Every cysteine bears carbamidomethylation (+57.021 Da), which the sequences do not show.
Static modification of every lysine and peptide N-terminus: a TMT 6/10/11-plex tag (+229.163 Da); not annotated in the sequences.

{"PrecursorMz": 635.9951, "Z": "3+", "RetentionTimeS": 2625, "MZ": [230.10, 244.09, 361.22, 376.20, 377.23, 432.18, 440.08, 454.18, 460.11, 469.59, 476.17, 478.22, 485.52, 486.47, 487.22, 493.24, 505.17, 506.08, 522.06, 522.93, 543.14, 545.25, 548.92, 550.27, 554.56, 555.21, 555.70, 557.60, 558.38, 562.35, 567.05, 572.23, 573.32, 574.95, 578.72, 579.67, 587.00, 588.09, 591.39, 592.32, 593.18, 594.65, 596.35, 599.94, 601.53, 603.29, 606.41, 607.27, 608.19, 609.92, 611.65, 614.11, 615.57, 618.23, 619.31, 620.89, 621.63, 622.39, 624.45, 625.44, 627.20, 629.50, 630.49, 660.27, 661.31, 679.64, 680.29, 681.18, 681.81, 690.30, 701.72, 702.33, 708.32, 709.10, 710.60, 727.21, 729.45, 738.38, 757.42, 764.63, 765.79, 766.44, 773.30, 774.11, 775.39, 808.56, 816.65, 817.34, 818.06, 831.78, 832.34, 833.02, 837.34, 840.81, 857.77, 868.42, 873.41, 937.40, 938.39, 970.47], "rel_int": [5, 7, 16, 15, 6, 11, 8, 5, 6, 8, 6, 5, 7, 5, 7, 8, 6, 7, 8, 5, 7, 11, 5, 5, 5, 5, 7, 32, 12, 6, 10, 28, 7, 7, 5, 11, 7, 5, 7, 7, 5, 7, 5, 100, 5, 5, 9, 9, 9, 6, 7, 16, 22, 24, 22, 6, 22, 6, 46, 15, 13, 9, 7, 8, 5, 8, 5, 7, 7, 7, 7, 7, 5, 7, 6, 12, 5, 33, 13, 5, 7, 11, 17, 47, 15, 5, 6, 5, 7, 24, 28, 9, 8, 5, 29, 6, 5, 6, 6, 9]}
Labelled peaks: 361.22 = y3, 432.18 = y4, 469.59 = y8(2+), 545.25 = y5, 557.60 = b7-H2O(2+), 567.05 = b7(2+), 599.94 = y10(2+), 660.27 = y6, 708.32 = b4, 757.42 = y13(2+), 773.30 = b11(2+), 774.11 = y7, 868.42 = b5, 937.40 = y8
Best hit: YTLTCTYNDLASVR (prob. 99%)
Chemical formula: C80[13C]4H133N20[15N]O27S
Explained intensity: 26%
Bonds covered: 9 of 13
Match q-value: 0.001
Protein match: Glutamate-1-semialdehyde 2,1-aminomutase (hemL, P23893)
Residues: 175-188
Precursor neutral mass: 1904.963 Da
Residues the ladder does not order: T2-T4, S12-R14

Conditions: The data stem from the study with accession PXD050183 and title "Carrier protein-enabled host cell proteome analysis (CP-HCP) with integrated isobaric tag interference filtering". Organism: Escherichia coli. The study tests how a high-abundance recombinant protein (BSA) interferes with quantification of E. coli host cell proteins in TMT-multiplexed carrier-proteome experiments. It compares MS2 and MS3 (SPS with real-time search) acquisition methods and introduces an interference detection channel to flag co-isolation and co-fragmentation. Sample details: strain: DH5-alpha; material: cell lysate digest; medium: LB broth. The digestion used trypsin. Instrument and fragmentation method: Orbitrap Fusion, CID. MS2 resolution: low (0.5 m/z tolerance).